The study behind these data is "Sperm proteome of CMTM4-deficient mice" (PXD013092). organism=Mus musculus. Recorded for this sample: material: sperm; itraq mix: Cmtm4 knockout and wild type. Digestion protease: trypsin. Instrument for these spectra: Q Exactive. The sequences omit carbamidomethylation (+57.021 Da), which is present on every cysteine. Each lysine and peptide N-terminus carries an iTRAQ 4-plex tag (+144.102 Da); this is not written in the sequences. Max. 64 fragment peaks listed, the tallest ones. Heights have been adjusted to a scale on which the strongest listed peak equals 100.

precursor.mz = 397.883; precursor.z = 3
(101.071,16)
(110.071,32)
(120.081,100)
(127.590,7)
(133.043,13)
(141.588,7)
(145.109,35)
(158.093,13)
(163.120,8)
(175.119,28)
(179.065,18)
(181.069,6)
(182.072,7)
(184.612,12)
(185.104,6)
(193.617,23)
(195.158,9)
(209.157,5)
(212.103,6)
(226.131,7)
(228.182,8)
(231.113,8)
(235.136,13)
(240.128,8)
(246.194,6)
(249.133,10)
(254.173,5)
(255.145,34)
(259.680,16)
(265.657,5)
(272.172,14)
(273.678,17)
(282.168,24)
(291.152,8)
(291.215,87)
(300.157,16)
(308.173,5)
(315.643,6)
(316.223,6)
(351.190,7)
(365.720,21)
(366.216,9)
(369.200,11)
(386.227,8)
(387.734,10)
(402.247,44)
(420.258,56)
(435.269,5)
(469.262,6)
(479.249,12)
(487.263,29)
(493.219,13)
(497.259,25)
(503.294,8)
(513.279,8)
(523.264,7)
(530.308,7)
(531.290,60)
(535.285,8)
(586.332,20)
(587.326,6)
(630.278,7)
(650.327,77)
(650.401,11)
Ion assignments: 291.215 y1; 420.258 y2; 282.168 b1; 141.588 b1^2; 369.200 b2; 185.104 b2^2; 497.259 b3; 249.133 b3^2; 402.247 y2-18; 530.308 y3-18; 531.290 y3-17; 265.657 y3-18^2; 351.190 b2-18; 479.249 b3-18; 240.128 b3-18^2; 254.173 a1; 469.262 a3; 101.071 imm Q; 110.071 imm H; 120.081 imm F; 145.109 whole tag
What it could be:
#1 HSQFQEK - 0.95
Bond coverage: 5 of 6 | Organism: Mus musculus | Observed mass: 1190.627 Da | Residues the ladder does not order: F4-Q5